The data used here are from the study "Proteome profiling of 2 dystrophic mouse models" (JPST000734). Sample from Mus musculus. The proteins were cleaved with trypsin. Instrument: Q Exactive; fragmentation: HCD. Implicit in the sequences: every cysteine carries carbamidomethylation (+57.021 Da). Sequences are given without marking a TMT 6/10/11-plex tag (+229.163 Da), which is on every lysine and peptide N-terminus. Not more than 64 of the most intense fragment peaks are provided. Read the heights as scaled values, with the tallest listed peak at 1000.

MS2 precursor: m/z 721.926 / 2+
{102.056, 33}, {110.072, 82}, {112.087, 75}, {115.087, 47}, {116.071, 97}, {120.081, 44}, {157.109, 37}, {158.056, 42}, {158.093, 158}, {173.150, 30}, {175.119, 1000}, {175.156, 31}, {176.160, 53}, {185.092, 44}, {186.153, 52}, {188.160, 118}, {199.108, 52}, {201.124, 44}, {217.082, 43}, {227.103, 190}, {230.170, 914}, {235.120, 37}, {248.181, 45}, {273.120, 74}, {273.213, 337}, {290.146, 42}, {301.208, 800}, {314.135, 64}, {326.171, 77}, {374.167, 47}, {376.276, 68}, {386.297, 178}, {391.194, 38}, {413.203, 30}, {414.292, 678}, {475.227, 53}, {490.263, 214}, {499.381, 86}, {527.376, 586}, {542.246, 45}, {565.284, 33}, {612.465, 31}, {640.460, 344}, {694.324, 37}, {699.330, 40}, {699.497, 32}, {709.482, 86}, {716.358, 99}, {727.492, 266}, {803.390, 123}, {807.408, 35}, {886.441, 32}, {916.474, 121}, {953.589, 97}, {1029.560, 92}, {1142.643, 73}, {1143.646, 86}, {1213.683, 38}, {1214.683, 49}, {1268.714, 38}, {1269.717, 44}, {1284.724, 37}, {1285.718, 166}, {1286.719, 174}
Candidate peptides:
#1 ALLLSPEVTDR	secure
Modified residues: only the fixed ones; Monoisotopic mass: 1441.8343 Da; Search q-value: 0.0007; Source protein: Sodium/calcium exchanger 3 (Slc8a3, S4R2P9); Observed mass: 1441.837 Da; Residues whose order the peaks leave open: P6-E7
Assigned peaks: E immonium (102.056) | R-NH3 immonium (112.087) | y1-H2O (157.109) | y1-NH3 (158.093) | y1 (175.119) | internal-SP (185.092) | internal-PE-CO (199.108) | internal-LS (201.124) | internal-TD (217.082) | internal-PE (227.103) | intact tag (230.170) | y2-NH3 (273.120) | a1 (273.213) | y2 (290.146) | b1 (301.208) | internal-SPE (314.135) | internal-PEV (326.171) | y3-NH3 (374.167) | a2 (386.297) | y3 (391.194) | internal-SPEV (413.203) | b2 (414.292) | y4 (490.263) | a3 (499.381) | b3 (527.376) | internal-PEVTD (542.246) | a4 (612.465) | b4 (640.460) | y6-NH3 (699.330) | a5 (699.497) | b5-H2O (709.482) | y6 (716.358) | b5 (727.492) | y7 (803.390) | y8 (916.474) | b7 (953.589) | y9 (1029.560) | y10 (1142.643) | y10+i (1143.646)